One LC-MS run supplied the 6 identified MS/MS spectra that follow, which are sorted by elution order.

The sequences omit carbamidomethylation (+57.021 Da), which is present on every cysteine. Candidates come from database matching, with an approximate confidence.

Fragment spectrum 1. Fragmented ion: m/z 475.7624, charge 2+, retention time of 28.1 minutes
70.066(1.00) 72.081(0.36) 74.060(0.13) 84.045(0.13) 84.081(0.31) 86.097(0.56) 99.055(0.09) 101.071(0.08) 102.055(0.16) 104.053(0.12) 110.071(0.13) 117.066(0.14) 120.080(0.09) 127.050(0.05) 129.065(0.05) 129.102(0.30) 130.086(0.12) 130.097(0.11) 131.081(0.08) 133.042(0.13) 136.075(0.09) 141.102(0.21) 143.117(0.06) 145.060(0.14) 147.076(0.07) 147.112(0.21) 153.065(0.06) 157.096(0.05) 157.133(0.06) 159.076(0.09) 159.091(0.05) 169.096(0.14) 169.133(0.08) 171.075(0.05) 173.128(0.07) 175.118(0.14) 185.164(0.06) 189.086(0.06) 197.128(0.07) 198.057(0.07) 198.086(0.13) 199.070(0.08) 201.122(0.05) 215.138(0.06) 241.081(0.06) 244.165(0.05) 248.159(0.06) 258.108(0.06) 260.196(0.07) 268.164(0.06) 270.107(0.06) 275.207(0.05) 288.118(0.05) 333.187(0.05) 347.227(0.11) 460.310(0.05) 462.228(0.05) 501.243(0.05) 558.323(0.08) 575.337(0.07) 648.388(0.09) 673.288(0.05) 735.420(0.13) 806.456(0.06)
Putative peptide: GSASSTISLK
How sure: 99%
Other possibilities: none in contention
Elemental formula: C39H71N11O16 | Mass error: +2.3 ppm | Stretches of unproven order: G1-S2, S5-T6
Annotation: Imm-T = 74.060 | Imm-K-NH3 = 84.081 | Imm-L/I = 86.097 | a2 = 117.066 | b2-H2O = 127.050 | y1-H2O = 129.102 | y1-NH3 = 130.086 | b2 = 145.060 | y1 = 147.112 | b3-H2O = 198.086 | y2 = 260.196 | y3 = 347.227 | y4 = 460.310 | y6 = 648.388 | y7 = 735.420 | y8 = 806.456

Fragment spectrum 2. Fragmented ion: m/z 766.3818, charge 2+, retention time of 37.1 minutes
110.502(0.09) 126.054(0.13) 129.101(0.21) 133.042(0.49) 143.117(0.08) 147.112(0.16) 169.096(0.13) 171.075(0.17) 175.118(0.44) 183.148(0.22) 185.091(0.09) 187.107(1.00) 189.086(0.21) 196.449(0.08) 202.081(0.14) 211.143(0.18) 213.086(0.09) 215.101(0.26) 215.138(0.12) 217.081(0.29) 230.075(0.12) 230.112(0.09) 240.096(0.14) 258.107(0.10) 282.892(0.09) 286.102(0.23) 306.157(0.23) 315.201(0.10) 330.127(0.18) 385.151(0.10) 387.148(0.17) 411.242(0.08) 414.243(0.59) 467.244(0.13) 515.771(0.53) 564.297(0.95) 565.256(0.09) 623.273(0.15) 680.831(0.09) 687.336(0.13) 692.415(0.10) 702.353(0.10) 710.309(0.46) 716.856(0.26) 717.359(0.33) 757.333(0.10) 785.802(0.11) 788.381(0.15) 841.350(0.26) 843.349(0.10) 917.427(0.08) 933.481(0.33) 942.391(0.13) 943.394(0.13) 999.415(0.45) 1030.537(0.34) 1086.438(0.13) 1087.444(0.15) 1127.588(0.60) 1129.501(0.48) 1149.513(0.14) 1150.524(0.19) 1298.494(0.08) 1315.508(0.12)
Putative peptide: SESTPPPSDSTVSLK
How sure: 90%
Other possibilities: none in contention
Elemental formula: C64H106N16O27 | Mass error: +5.0 ppm | Species: Sparus aurata | Stretches of unproven order: S1-E2, S3-T4, P7-L14
Annotation: y1-H2O = 129.101 | y1 = 147.112 | a2 = 189.086 | b2 = 217.081 | b3-H2O = 286.102 | b4-H2O = 387.148 | y9 2+ = 467.244 | y10 2+ = 515.771 | y11 2+ = 564.297 | y9 = 933.481 | y10 = 1030.537 | y11 = 1127.588
Another precursor seems to contribute: DVDNSGTMSSTEMR [z=2] - y1 = 175.118 | b2 = 215.101 | y2 = 306.157 | b3 = 330.127 | y5 = 623.273 | y6 = 710.309 | y7 = 841.350 | y8 = 942.391 | y9 = 999.415 | y12 = 1315.508

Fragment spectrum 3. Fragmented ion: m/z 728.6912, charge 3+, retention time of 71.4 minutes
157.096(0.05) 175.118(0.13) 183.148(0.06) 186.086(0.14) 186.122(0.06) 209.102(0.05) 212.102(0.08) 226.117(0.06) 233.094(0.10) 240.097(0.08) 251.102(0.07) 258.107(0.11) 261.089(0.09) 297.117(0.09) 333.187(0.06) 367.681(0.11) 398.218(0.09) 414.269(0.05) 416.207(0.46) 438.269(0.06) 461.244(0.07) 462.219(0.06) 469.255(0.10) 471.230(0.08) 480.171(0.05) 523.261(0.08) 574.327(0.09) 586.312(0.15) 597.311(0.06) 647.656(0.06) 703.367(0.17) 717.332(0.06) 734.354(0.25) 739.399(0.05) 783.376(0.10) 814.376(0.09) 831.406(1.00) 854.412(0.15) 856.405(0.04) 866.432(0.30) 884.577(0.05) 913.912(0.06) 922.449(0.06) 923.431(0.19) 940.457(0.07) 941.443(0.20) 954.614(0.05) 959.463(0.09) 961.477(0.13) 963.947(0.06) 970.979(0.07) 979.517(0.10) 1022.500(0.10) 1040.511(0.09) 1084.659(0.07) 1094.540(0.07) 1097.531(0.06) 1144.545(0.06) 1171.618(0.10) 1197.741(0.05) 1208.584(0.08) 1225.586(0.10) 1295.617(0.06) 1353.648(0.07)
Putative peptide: LFHAQGEASVGQQPPNSFNR
How sure: 99%
Other possibilities: none in contention
Elemental formula: C95H142N30O30 | Mass error: +0.4 ppm | Species: Sparus aurata | Stretches of unproven order: L1-H3, G6-E7, P15-N16, S17-N19
Annotation: internal-VG = 157.096 | y1 = 175.118 | internal-QG = 186.086 | internal-HA = 209.102 | internal-PN = 212.102 | internal-QP = 226.117 | internal-GEA-H2O = 240.097 | internal-GEA = 258.107 | y6 2+ = 367.681 | b3 = 398.218 | y7 2+ = 416.207 | b9-H2O 2+ = 462.219 | b4 = 469.255 | y4 = 523.261 | b5 = 597.311 | y6-NH3 = 717.332 | y6 = 734.354 | b7 = 783.376 | y7-NH3 = 814.376 | y7 = 831.406 | b8 = 854.412 | b9-H2O = 923.431 | b9 = 941.443 | y8 = 959.463 | b10-H2O = 1022.500 | b10 = 1040.511 | b11 = 1097.531 | y10 = 1144.545 | b12 = 1225.586 | b13 = 1353.648

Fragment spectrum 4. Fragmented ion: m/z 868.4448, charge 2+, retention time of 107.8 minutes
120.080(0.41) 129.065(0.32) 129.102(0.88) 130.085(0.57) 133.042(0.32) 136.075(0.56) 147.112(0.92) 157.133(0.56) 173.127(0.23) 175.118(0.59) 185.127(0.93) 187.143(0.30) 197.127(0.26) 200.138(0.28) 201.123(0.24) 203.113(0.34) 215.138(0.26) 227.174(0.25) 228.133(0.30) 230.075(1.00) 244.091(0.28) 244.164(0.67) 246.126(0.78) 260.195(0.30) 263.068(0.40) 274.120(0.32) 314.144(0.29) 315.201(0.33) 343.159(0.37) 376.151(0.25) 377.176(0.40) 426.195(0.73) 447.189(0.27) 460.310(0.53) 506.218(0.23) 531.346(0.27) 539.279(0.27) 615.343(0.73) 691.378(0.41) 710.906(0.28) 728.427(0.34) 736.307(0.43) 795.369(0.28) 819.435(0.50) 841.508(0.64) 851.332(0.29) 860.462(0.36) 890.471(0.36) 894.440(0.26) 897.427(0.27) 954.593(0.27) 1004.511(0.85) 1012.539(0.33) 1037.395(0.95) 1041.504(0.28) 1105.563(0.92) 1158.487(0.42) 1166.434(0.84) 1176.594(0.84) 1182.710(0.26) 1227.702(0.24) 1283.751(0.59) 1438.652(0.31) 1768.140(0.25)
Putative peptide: LALDM(ox)ATNAQCASLLK
How sure: 90%
Other possibilities: none in contention
Elemental formula: C72H126N20O25S2 | Mass error: +6.1 ppm | Species: Sparus aurata | Stretches of unproven order: L1-A2, D4-M5, S13-L14
Annotation: y1-H2O = 129.102 | y1-NH3 = 130.085 | Imm-C(cam) = 133.042 | y1 = 147.112 | a2 = 157.133 | b2 = 185.127 | y2 = 260.195 | internal-NAQ = 314.144 | internal-LDM(ox) = 376.151 | internal-ALDM(ox) = 447.189 | y4 = 460.310 | y5 = 531.346 | y6 = 691.378 | y7 = 819.435 | y8 = 890.471 | y9 = 1004.511 | y10 = 1105.563 | y11 = 1176.594 | y13 = 1438.652

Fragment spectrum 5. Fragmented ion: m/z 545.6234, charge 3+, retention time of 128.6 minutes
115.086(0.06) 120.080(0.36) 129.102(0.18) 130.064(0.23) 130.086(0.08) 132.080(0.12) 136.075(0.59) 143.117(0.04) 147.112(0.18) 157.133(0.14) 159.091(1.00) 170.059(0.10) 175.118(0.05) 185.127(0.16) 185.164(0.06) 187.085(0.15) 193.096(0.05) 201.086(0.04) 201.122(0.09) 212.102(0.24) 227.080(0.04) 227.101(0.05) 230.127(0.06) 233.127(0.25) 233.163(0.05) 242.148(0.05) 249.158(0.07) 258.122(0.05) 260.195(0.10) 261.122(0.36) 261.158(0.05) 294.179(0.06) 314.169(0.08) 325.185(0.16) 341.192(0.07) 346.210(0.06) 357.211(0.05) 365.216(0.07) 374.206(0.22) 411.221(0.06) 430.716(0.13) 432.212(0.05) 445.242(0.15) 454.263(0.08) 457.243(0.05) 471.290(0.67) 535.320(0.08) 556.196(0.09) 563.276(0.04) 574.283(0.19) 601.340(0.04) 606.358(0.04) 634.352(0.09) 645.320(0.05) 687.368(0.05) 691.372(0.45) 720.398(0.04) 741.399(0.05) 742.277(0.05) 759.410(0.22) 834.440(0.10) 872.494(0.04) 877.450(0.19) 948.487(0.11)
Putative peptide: IAEPYIAWGYPNLK
How sure: 99%
Other possibilities: none in contention
Elemental formula: C80H115N17O20 | Mass error: -1.3 ppm | Species: Sparus aurata | Stretches of unproven order: I1-A2, P11-N12
Annotation: y1-H2O = 129.102 | y1-NH3 = 130.086 | Imm-Y = 136.075 | y1 = 147.112 | a2 = 157.133 | Imm-W = 159.091 | b2 = 185.127 | internal-AE = 201.086 | internal-PN = 212.102 | internal-EP = 227.101 | internal-AW-CO = 230.127 | internal-PY-CO = 233.127 | internal-AW = 258.122 | y2 = 260.195 | internal-PY = 261.122 | b3 = 314.169 | internal-PNL = 325.185 | y3-NH3 = 357.211 | internal-PYI = 374.206 | b4 = 411.221 | y7-NH3 2+ = 430.716 | internal-PYIA = 445.242 | y4-NH3 = 454.263 | y4 = 471.290 | b5 = 574.283 | y5 = 634.352 | b6 = 687.368 | y6 = 691.372 | y7 = 877.450 | y8 = 948.487
Another precursor seems to contribute: YGGVDVLVNNAGIAFK [z=3] - y2 = 294.179 | y3 = 365.216 | y5 = 535.320 | y6 = 606.358 | y7 = 720.398 | y8 = 834.440

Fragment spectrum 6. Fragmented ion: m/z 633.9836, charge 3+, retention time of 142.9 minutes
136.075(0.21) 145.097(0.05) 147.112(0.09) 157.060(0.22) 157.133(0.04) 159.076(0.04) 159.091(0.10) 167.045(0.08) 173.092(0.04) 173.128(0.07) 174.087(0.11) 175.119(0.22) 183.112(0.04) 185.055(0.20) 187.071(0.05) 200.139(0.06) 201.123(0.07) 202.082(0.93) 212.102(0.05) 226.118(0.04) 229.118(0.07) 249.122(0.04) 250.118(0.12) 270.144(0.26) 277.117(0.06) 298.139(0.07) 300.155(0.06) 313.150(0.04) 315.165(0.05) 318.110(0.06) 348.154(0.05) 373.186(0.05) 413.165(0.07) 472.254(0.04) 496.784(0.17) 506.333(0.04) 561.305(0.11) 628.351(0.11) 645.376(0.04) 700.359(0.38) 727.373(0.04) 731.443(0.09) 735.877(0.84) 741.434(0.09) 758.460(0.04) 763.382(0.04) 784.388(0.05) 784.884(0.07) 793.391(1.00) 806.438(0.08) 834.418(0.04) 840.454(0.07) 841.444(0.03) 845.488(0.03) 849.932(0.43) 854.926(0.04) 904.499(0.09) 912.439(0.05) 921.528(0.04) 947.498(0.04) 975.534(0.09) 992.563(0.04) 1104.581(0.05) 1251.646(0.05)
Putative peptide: SNIDAMFEAYISNLRR
How sure: 99%
Other possibilities: none in contention
Elemental formula: C82H130N24O26S | Mass error: -1.0 ppm | Stretches of unproven order: S1-N2, M6-F7, S12-R15
Annotation: Imm-Y = 136.075 | internal-DA-CO = 159.076 | internal-IS-CO = 173.128 | a2 = 174.087 | y1 = 175.119 | internal-IS-H2O = 183.112 | b2-NH3 = 185.055 | internal-DA = 187.071 | internal-IS = 201.123 | b2 = 202.082 | internal-ID = 229.118 | internal-FE-CO = 249.122 | internal-FE = 277.117 | b3-NH3 = 298.139 | internal-IDA = 300.155 | b3 = 315.165 | internal-DAM = 318.110 | internal-FEA = 348.154 | b4-NH3 = 413.165 | y8 2+ = 496.784 | y9 2+ = 561.305 | y5-NH3 = 628.351 | y5 = 645.376 | y11 2+ = 700.359 | y12 2+ = 735.877 | y6-NH3 = 741.434 | y6 = 758.460 | y13-H2O 2+ = 784.388 | y13-NH3 2+ = 784.884 | y13 2+ = 793.391 | y14 2+ = 849.932 | y7-NH3 = 904.499 | y7 = 921.528 | y8-NH3 = 975.534 | y8 = 992.563 | y9-NH3 = 1104.581 | y10-NH3 = 1251.646

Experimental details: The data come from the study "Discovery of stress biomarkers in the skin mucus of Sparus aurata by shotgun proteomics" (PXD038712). Sampled organism(s): Sparus aurata. Sample conditions: material: skin mucus; treatment: hypoxia. The proteins had been digested by trypsin. The peptides were measured on Q Exactive.